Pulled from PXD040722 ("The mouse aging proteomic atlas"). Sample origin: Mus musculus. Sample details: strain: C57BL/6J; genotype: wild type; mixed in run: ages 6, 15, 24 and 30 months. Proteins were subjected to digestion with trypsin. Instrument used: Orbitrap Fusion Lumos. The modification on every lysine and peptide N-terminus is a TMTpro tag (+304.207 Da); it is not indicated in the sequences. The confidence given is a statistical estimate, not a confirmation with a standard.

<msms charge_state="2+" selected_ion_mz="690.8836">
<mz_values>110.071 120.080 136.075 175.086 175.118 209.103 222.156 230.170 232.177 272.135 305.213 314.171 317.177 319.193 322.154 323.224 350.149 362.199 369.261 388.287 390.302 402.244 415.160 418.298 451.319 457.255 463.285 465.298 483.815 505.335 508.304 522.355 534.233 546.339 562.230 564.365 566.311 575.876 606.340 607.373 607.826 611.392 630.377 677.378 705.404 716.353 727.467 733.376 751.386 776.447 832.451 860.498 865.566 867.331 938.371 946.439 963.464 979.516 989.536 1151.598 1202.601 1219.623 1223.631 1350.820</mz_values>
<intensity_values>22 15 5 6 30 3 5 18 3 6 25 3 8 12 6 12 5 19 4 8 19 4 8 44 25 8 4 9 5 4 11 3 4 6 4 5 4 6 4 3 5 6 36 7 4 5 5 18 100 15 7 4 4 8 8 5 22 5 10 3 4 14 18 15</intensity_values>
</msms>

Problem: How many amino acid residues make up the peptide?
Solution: Peptide length = 8 residues.

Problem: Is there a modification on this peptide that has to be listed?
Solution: Yes. Modification(s): oxidation on W4.

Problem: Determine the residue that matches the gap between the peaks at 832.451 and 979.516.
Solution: The separation is 147.065, consistent with phenylalanine (F) at residue mass 147.068.

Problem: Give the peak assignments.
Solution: immonium F (120.080); y1 (175.118); y2-NH3 (272.135); whole tag (305.213); internal W[+15.9949]F-CO (322.154); internal W[+15.9949]F (350.149); a1 (390.302); y3 (402.244); internal PDW[+15.9949] (415.160); b1 (418.298); internal PDW[+15.9949]F (562.230); b3 (630.377); y5 (751.386); b4 (832.451); y7-NH3 (946.439); y7 (963.464); b5 (979.516)

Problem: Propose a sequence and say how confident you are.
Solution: IPDW[+15.9949]FLNR
Estimated probability: 90%
Other candidates: n/a